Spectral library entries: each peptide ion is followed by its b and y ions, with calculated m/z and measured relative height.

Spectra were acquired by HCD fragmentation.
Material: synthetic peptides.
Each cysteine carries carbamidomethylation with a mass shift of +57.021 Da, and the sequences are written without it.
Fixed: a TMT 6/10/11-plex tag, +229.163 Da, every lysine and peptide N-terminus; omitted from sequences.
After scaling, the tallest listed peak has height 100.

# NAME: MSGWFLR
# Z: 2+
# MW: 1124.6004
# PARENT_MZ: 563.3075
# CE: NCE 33
175.119 100.00 "y1+"
288.203 5.00 "y2+"
361.211 18.01 "b1+"
435.271 3.00 "y3+"
448.243 8.00 "b2+"
505.264 17.00 "b3+"
621.351 2.00 "y4+"
678.372 6.00 "y5+"
691.344 50.98 "b4+"
765.404 21.00 "y6+"
838.412 52.98 "b5+"
951.496 16.00 "b6+"
//

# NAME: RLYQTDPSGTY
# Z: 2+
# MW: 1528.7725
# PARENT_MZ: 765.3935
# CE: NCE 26
182.081 3.00 "y1+"
283.129 3.00 "y2+"
386.271 1.00 "b1+"
446.266 2.00 "b5++"
499.355 1.00 "b2+"
503.780 100.00 "b6++"
524.235 26.00 "y5+"
552.306 3.00 "b7++"
595.822 5.00 "b8++"
624.333 6.00 "b9++"
639.262 1.00 "y6+"
662.419 2.00 "b3+"
674.857 13.00 "b10++"
790.477 3.00 "b4+"
891.525 3.00 "b5+"
1006.552 43.99 "b6+"
1190.637 2.00 "b8+"
1247.658 3.00 "b9+"
1348.706 1.00 "b10+"
//

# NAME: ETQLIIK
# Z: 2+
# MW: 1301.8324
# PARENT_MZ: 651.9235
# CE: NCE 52
359.213 83.98 "b1+"
376.276 49.00 "y1+"
460.260 58.01 "b2+"
489.360 27.00 "y2+"
588.319 100.00 "b3+"
602.444 6.00 "y3+"
701.403 28.00 "b4+"
715.528 2.00 "y4+"
814.487 4.00 "b5+"
//

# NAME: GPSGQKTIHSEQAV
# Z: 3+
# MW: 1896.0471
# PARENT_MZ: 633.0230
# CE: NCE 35
118.086 6.45 "y1+"
189.123 5.37 "y2+"
287.192 5.37 "b1+"
317.182 2.15 "y3+"
507.311 15.05 "b6++"
528.298 17.20 "b4+"
557.835 49.45 "b7++"
614.377 100.00 "b8++"
621.356 4.30 "y9++"
670.315 7.53 "y6+"
682.906 53.75 "b9++"
726.422 13.98 "b10++"
790.943 33.33 "b11++"
854.973 7.53 "b12++"
//